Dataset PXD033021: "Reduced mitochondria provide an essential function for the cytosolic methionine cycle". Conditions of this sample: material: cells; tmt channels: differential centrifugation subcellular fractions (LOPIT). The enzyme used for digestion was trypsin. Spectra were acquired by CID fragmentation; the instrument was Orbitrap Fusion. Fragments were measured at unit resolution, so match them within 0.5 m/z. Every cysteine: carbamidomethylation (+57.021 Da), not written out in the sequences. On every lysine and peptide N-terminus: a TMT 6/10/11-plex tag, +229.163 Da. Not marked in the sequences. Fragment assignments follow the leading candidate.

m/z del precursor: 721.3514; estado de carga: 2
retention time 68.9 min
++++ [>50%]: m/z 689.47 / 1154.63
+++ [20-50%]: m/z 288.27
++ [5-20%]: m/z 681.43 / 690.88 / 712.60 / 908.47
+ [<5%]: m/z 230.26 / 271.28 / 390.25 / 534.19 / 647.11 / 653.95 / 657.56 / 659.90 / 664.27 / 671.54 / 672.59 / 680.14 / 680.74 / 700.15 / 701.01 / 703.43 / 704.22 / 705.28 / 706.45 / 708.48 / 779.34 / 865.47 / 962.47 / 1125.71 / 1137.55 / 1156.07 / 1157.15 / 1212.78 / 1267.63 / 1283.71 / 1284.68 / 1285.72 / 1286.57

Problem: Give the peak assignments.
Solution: 288.27 = y2+, 534.19 = y4+, 1125.71 = y9+, 779.34 = b5+, 908.47 = b6+, 1154.63 = b8+, 1267.63 = b9+, 271.28 = y2-NH3+, 1137.55 = b8-NH3+, 712.60 = parent-H2O++

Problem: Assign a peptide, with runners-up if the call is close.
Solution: SYNNAEMDLR - 99%

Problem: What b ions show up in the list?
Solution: b5, b6, b8 and b9.